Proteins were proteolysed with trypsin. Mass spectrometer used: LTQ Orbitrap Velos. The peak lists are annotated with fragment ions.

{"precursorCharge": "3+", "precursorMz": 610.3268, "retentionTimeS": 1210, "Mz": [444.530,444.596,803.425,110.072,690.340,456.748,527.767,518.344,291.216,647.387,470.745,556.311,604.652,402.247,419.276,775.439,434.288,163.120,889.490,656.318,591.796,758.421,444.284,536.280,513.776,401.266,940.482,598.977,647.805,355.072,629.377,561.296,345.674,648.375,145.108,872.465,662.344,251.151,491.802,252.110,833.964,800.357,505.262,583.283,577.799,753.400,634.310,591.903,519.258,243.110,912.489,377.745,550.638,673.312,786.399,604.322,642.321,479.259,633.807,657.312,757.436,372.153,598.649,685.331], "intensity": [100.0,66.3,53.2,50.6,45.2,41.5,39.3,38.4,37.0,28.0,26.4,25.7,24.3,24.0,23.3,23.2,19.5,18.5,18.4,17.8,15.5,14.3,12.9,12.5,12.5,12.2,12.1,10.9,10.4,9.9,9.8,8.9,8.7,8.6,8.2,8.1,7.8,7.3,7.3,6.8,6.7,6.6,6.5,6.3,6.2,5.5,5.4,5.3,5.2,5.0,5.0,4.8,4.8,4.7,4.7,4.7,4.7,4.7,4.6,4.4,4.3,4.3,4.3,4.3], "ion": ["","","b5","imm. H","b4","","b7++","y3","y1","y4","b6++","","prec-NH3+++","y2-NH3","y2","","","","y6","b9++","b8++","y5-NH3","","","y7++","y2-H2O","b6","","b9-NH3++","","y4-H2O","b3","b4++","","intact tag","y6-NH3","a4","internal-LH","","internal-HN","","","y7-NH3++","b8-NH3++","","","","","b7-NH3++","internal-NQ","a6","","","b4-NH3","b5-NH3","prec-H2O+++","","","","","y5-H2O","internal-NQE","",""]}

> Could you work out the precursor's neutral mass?
1827.959 Da, where the mass equals 3 times (m/z − 1.00728).

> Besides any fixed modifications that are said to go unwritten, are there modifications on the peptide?
Yes, it is modified: an iTRAQ 4-plex tag on the N-terminus and an iTRAQ 4-plex tag on K12.

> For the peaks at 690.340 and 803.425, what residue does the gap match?
gap=113.085; residue=leucine or isoleucine (L/I); residue mass=113.084

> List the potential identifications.
[iTRAQ4plex]-RMEELHNQEVQK[iTRAQ4plex] (very high)

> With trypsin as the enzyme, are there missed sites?
Missed sites: 1, after R1.

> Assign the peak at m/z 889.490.
m/z 889.490 is y6: the last 6 residues (NQEVQK), charge 1+.

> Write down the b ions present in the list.
b3, b4, b5, b6, b7, b8 and b9.

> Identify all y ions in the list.
y1, y2, y3, y4, y6 and y7.